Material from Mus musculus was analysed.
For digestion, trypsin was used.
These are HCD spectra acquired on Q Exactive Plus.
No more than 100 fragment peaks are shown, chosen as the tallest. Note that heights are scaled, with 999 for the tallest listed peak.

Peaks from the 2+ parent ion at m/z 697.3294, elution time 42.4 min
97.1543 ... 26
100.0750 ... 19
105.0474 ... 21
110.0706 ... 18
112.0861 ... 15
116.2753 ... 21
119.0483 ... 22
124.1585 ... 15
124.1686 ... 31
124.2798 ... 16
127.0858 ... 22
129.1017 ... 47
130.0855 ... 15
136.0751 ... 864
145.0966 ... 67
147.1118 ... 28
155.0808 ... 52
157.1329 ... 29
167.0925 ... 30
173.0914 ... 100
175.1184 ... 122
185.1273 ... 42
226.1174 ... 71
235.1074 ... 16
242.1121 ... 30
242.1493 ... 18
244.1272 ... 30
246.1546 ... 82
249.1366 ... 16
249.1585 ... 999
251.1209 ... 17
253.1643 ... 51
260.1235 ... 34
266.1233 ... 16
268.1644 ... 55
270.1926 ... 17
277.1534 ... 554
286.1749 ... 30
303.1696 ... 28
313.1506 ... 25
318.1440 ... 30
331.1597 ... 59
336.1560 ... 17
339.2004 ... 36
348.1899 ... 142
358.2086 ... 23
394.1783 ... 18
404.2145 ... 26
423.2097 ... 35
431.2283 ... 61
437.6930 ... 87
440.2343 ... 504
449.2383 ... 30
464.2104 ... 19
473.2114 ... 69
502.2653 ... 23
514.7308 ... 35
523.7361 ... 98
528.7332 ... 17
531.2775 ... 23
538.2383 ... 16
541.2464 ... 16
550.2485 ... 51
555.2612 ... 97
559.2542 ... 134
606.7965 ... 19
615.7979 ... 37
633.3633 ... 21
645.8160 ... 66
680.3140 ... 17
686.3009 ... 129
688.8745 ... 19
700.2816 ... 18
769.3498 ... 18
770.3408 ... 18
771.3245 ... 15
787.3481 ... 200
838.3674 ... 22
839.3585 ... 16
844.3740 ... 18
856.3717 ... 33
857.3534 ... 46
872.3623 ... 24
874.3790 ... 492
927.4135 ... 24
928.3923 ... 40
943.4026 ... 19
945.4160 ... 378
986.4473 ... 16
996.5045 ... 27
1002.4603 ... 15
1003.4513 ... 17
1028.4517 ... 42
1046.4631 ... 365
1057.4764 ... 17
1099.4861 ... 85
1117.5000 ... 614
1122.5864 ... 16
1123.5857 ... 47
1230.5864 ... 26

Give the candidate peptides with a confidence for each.
YLATASTMDH(cam)AR
Estimated probability: 90%

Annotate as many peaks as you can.
y1 at 175.1184, y2 at 246.1546, y3 at 440.2343, y4 at 555.2612, y5 at 686.3009, y6 at 787.3481, y6(2+) at 394.1783, y7 at 874.3790, y7(2+) at 437.6930, y8 at 945.4160, y8(2+) at 473.2114, y9 at 1046.4631, y9(2+) at 523.7361, y10 at 1117.5000, y10(2+) at 559.2542, y11 at 1230.5864, y11(2+) at 615.7979, b2 at 277.1534, b3 at 348.1899, b4 at 449.2383, y3-17 at 423.2097, y4-17 at 538.2383, y7-18 at 856.3717, y7-17 at 857.3534, y8-18 at 927.4135, y8-17 at 928.3923, y8-18(2+) at 464.2104, y9-18 at 1028.4517, y9-18(2+) at 514.7308, y10-18 at 1099.4861, y10-18(2+) at 550.2485, y11-18(2+) at 606.7965, b4-18 at 431.2283, b5-18 at 502.2653, a2 at 249.1585, int. AT-28 at 145.0966, int. AT-18 at 155.0808, int. LA-28 at 157.1329, int. AT at 173.0914, int. LA at 185.1273, int. ATA-18 at 226.1174, int. TAS-18 at 242.1121, int. ATA at 244.1272, int. TAS at 260.1235, int. H(cam)A at 266.1233, int. LAT-18 at 268.1644, int. LAT at 286.1749, int. ATAS at 331.1597, immonium H at 110.0706, immonium R-17 at 112.0861, immonium Y at 136.0751